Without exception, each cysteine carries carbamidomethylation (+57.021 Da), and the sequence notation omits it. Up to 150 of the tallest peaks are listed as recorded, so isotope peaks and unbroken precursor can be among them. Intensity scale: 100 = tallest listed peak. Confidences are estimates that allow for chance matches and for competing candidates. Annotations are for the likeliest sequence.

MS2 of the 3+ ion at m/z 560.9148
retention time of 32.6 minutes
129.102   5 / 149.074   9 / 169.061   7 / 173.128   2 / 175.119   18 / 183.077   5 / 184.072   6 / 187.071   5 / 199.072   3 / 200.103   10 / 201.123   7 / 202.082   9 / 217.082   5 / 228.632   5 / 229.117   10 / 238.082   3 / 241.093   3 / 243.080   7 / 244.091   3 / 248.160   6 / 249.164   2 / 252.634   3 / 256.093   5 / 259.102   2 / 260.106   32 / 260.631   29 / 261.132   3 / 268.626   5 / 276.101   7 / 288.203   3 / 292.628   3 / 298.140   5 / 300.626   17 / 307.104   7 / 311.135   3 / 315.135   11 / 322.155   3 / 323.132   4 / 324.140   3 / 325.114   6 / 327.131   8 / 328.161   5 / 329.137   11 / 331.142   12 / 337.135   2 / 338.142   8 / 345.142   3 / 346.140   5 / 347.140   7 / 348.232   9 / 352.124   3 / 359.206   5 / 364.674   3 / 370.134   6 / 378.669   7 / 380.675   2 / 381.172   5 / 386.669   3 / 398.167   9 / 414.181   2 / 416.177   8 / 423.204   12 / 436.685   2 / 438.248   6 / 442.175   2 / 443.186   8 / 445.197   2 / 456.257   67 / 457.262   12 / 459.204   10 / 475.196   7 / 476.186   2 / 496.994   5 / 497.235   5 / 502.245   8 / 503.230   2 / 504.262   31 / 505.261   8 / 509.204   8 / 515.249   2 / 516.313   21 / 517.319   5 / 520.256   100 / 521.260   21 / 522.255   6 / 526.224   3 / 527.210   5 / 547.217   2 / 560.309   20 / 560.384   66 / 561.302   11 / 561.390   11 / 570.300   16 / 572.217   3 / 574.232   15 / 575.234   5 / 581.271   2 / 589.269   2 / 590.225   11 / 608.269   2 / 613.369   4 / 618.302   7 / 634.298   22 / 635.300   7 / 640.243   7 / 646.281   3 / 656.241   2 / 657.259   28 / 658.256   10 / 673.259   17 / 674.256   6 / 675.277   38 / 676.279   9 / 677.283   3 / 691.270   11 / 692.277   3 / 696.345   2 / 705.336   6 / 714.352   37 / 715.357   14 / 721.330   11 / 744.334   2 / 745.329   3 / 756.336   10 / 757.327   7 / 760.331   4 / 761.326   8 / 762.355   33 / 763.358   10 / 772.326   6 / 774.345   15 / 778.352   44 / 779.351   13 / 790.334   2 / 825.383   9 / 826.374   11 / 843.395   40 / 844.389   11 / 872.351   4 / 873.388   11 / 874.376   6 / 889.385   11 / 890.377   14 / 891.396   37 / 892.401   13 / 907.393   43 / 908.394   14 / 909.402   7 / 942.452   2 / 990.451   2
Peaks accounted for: 175.119 = y1; 322.155 = y2; 423.204 = y3; 520.256 = y4; 260.631 = y4++; 634.298 = y5; 721.330 = y6; 778.352 = y7; 907.393 = y8; 260.106 = b2; 331.142 = b3; 459.204 = b4; 574.232 = b5; 675.277 = b6; 774.345 = b7; 359.206 = y3-CH4SO; 456.257 = y4-CH4SO; 502.245 = y4-H2O; 503.230 = y4-NH3; 228.632 = y4-CH4SO++; 570.300 = y5-CH4SO; 714.352 = y7-CH4SO; 761.326 = y7-NH3; 380.675 = y7-H2O++; 843.395 = y8-CH4SO; 889.385 = y8-H2O; 445.197 = y8-H2O++; 243.080 = b2-NH3; 442.175 = b4-NH3; 756.336 = b7-H2O; 169.061 = EG-H2O internal; 173.128 = TV-CO internal; 184.072 = SN-H2O internal; 187.071 = EG internal; 199.072 = DT-H2O internal; 200.103 = QA internal; 201.123 = TV internal; 202.082 = SN internal; 217.082 = DT internal; 229.117 = VE internal; 241.093 = GSN-H2O internal; 244.091 = QD internal; 259.102 = GSN internal; 327.131 = QDT-H2O internal; 328.161 = QAQ internal; 345.142 = QDT internal; 416.177 = AQDT internal; 443.186 = QAQD internal; 261.132 = y4++ iso1; 457.262 = y4-CH4SO iso1; 521.260 = y4 iso1; 575.234 = b5 iso1; 635.300 = y5 iso1; 676.279 = b6 iso1; 677.283 = b6 iso2; 715.357 = y7-CH4SO iso1; 779.351 = y7 iso1; 908.394 = y8 iso1; 909.402 = y8 iso2
Proposed peptide: MQAQDTVEGSNPTM(+15.99)R, very strong, 99%
Modified residues: oxidation on M14 | Precursor error: -1.0 ppm | From protein: Mitochondrial carrier protein SCaMC-3L (SLC25A41, Q8N5S1) | Residues: 310-324 | Neutral mass: 1679.723 Da | Stretches of unproven order: M1-Q2

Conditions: Sample origin: Homo sapiens. For digestion, trypsin was used. Frag. method: HCD.